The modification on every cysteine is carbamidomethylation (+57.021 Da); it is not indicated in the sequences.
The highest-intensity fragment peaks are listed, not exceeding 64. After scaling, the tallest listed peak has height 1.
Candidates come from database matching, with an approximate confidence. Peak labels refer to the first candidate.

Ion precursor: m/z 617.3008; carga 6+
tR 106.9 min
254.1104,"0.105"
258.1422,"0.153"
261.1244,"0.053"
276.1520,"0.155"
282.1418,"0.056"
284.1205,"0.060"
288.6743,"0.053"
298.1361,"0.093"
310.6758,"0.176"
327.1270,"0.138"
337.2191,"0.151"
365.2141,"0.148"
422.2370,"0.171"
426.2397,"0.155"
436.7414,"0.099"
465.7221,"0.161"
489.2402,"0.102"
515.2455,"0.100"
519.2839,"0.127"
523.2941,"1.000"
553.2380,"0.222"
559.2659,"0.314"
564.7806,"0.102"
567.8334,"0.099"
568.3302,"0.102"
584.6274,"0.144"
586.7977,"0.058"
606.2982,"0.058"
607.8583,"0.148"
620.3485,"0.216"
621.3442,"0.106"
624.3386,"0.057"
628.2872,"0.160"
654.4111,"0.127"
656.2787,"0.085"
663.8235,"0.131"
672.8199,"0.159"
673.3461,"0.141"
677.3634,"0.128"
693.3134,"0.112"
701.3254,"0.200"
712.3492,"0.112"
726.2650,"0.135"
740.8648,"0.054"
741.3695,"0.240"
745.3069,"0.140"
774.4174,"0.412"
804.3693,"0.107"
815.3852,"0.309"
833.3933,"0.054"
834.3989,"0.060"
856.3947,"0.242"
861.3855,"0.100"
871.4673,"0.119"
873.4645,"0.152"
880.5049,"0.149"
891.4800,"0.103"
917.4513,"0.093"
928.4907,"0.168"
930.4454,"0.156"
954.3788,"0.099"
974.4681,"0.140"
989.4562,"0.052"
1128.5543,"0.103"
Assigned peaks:
* 426.2397 = y4
* 523.2941 = y5 +P
* 620.3485 = y6 +P
* 310.6758 = y6^2
* 677.3634 = y7 +G
* 774.4174 = y8 +P
* 871.4673 = y9 +P
* 928.4907 = y10 +G
* 586.7977 = y12^2 +PM[+15.9949]
* 663.8235 = y14^2 +PG
* 712.3492 = y15^2 +P
* 740.8648 = y16^2 +G
* 258.1422 = b2 +EK
* 989.4562 = b9
* 891.4800 = b9-98
* 284.1205 = internal PAD
* 327.1270 = internal PDN
* 365.2141 = internal PGPL
* 422.2370 = internal PGPLG
* 519.2839 = internal PGPLGP
* 553.2380 = internal PPGPM[+15.9949]G
* 741.3695 = y16^2 13C
Proposed peptides:
1. EKVVS[+79.9663]PPATPDNPADSPAPGPLGPPGPM[+15.9949]GPPGPPGPPR via the M+1 peak | 0.70
2. EKVVSPPAT[+79.9663]PDNPADSPAPGPLGPPGPM[+15.9949]GPPGPPGPPR via the M+1 peak | 0.10
3. another sequence or form | 0.20
The peaks do not settle the modification site.
Measured neutral mass: 3697.761 Da (M+1 peak)

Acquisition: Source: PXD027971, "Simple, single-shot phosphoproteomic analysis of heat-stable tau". The study's record names Macaca mulatta and Rattus norvegicus. The sample was digested using trypsin. MS used: Q Exactive.